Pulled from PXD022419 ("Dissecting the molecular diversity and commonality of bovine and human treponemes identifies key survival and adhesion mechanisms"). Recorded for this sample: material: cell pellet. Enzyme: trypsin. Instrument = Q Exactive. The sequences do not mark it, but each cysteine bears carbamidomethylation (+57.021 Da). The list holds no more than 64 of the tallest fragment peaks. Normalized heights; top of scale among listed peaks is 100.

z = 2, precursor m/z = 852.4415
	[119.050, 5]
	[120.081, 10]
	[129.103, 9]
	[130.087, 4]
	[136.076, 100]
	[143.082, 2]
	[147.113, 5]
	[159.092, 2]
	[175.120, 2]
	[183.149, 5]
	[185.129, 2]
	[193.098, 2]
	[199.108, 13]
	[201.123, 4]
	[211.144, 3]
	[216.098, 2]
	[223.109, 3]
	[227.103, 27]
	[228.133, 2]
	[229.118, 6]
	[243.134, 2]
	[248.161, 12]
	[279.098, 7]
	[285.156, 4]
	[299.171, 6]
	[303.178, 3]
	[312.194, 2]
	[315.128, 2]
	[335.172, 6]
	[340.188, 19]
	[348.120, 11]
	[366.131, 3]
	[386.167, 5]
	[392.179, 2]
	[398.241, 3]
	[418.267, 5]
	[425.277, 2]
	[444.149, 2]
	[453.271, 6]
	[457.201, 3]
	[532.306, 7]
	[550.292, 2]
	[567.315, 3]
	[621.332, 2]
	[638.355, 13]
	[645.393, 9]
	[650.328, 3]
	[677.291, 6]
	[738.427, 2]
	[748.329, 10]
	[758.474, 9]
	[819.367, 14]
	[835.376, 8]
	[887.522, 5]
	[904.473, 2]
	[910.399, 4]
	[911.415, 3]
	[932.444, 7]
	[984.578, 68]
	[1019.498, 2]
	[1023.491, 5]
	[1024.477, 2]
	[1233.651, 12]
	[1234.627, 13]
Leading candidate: IDIEPLLMEAFEQR
Match probability: 90%
Precursor error: +5.0 ppm
Matched intensity: 10%
Bond coverage: 7 of 13
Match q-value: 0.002
Measured neutral mass: 1702.868 Da
Order taken from the database: I1-D2, I3-E4, P5-L6, M8-E9, A10-E12
Annotation: imm F (120.081), y(1) (175.120), a(2) (201.123), b(2) (229.118), y(2) (303.178), b(5)-H2O (550.292), y(5) (650.328), y(7) (910.399), y(8) (1023.491), y(10) (1233.651)
Further peaks fit a co-eluting peptide: AAGYADQAAIYDSYLPEILNAVTK (3+, m/z 853.10): b(2) (143.082), y(1) (147.113), y(2) (248.161), y(4) (418.267), y(6) (645.393), b(7) (677.291), b(8) (748.329), y(7) (758.474), b(9) (819.367), y(8) (887.522), b(10) (932.444), y(9) (984.578)